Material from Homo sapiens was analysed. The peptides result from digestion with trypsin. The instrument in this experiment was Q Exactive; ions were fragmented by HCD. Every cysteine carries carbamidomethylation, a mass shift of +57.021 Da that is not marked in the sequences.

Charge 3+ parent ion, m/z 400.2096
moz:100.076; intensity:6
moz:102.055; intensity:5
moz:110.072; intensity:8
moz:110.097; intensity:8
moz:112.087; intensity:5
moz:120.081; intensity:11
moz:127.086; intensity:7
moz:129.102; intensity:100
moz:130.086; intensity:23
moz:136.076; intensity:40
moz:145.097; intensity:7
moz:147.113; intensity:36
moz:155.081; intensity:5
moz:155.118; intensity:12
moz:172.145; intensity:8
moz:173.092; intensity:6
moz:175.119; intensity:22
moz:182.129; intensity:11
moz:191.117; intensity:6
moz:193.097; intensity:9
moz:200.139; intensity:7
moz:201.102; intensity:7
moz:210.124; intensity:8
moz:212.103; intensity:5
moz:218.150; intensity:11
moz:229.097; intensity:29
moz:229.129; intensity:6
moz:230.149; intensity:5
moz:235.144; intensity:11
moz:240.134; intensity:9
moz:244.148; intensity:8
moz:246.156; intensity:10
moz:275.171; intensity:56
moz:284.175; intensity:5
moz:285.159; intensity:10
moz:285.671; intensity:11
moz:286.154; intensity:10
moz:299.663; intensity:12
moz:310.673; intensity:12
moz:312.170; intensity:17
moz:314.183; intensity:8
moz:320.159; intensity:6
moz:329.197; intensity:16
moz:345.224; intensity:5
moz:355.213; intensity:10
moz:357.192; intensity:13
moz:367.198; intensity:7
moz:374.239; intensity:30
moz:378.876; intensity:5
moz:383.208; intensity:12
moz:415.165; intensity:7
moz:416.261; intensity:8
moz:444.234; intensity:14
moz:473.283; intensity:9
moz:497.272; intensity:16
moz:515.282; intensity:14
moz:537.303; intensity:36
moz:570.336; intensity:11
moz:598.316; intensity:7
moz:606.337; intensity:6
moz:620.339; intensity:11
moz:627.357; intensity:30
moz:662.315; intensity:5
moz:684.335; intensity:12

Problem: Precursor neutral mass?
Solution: First m/z − 1.00728, then × 3: 1197.607 Da.

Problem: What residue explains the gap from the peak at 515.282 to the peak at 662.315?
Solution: That is a gap of 147.033, so it matches methionine (M) with oxidation (residue mass 147.035).

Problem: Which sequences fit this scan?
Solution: TKEGVM(ox)YVGAK, probability 0.99

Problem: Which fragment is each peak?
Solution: 147.113 (y1), 218.150 (y2), 275.171 (y3), 374.239 (y4), 537.303 (y5), 684.335 (y6), 230.149 (b2), 515.282 (b5), 662.315 (b6), 129.102 (y1-H2O), 130.086 (y1-NH3), 200.139 (y2-H2O), 620.339 (y6-CH4SO), 497.272 (b5-H2O), 598.316 (b6-CH4SO), 378.876 (precursor-CH4SO(3+)), 320.159 (int(YVG)), 102.055 (immonium E), 136.076 (immonium Y)

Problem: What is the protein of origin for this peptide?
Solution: Gamma-synuclein (SNCG, O76070), residues 33 to 43.

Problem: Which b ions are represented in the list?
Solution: b2, b5 and b6.

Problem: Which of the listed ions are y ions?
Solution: y1, y2, y3, y4, y5 and y6.